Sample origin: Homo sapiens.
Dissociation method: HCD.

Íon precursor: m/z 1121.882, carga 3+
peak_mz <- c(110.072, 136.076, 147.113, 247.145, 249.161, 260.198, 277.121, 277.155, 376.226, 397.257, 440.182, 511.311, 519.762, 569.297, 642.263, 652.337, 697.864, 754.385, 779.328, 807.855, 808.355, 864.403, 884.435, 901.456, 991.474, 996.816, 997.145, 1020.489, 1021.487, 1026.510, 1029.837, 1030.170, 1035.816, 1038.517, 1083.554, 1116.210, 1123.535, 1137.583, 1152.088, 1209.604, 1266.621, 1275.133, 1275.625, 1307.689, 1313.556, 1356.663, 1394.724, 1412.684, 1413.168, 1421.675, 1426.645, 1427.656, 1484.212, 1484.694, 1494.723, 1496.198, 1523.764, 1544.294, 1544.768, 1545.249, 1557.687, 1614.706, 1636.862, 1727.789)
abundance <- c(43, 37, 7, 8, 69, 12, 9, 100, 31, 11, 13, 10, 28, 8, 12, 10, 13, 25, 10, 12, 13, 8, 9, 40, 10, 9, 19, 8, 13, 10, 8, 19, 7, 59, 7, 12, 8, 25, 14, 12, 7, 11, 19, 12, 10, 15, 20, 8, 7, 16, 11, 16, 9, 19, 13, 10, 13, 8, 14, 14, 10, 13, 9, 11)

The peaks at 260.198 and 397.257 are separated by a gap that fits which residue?
Between the peaks lies a gap of 137.059, matching histidine (H), for which the residue mass is 137.059.

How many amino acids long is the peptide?
Residue count: 28.

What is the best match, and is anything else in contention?
YLVFEYMDHDLMGLLESGLVHFNENHIK
Assignment confidence: near certain, 99%
Other possibilities: -

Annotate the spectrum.
- 147.113: y1
- 260.198: y2
- 397.257: y3
- 754.385: y6
- 901.456: y7
- 1038.517: y8
- 519.762: y8++
- 1137.583: y9
- 569.297: y9++
- 1307.689: y11
- 1394.724: y12
- 697.864: y12++
- 1523.764: y13
- 1636.862: y14
- 1083.554: y19++
- 1152.088: y20++
- 1209.604: y21++
- 1275.133: y22++
- 1356.663: y23++
- 1494.723: y25++
- 996.816: y25+++
- 1029.837: y26+++
- 277.155: b2
- 376.226: b3
- 652.337: b5
- 1313.556: b10
- 1426.645: b11
- 1557.687: b12
- 1614.706: b13
- 807.855: b13++
- 1727.789: b14
- 864.403: b14++
- 884.435: y7-NH3
- 1021.487: y8-NH3
- 1266.621: y22-NH3++
- 249.161: a2
- 1116.210: prec-NH3+++
- 247.145: int VF
- 277.121: int FE
- 440.182: int FEY
- 110.072: Imm-H
- 136.076: Imm-Y
- 808.355: b13++ 13C
- 997.145: y25+++ 13C
- 1030.170: y26+++ 13C
- 1275.625: y22++ 13C
- 1427.656: b11 13C